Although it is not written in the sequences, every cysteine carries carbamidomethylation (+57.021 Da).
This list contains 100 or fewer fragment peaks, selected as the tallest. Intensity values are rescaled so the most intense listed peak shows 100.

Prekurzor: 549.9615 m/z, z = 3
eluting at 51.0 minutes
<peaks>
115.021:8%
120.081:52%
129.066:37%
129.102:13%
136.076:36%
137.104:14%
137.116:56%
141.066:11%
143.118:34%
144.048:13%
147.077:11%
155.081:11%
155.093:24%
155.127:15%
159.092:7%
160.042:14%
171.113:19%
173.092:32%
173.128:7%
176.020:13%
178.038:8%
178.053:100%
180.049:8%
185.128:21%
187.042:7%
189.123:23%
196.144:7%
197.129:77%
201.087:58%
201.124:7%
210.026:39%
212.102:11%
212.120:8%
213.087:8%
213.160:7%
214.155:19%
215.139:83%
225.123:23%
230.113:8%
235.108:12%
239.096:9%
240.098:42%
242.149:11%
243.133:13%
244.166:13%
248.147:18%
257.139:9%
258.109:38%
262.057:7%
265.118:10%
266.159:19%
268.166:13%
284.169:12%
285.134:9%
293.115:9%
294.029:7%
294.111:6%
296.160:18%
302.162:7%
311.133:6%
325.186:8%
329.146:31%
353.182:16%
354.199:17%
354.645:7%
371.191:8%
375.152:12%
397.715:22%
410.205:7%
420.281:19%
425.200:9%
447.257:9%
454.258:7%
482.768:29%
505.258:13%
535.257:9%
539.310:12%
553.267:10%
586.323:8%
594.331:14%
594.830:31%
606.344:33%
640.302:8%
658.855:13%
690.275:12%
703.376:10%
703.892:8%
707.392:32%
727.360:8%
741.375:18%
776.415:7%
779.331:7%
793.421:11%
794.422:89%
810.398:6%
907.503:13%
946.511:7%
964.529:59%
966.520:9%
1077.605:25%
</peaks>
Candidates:
1. ELAEQLGLSTGEK(+8.01)EK(+8.01) (99%)
PTMs: a heavy SILAC label on K13 and a heavy SILAC label on K15
Elemental formula: C57[13C]12H118N14[15N]4O27
Theoretical neutral mass: 1646.8698 Da
Bonds covered: 10 of 14
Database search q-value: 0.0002
Protein's organism: Homo sapiens
Precursor neutral mass: 1646.863 Da
What each peak is:
794.422  y7
215.139  a2
964.529  y9
137.116  y1-H2O
606.344  y5
707.392  y6
329.146  internal AEQ
594.830  y11-NH3++
482.768  y9++
1077.605  y10
225.123  b2-H2O
397.715  y7++
266.159  y2-H2O
420.281  y3
296.160  b3-H2O
741.375  b7
354.199  y6++
353.182  internal EQL-H2O
155.127  y1
594.331  y11-H2O++
907.503  y8
243.133  b2
658.855  y12-H2O++
284.169  y2
539.310  y10++
375.152  internal STGE
703.376  y13++
553.267  b5-H2O
425.200  b4-H2O
371.191  internal EQL
454.258  y8++
776.415  y7-H2O
946.511  y9-H2O
311.133  internal AEQ-H2O

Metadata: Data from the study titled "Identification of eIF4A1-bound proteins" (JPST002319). The sample under study is from Homo sapiens. The sample: strain: HEK293; material: cells; extract: streptavidin pulldown; silac mix: light naive cells vs heavy SBP-tagged eIF4A1-expressing cells. For digestion, trypsin was used. Spectra from Q Exactive.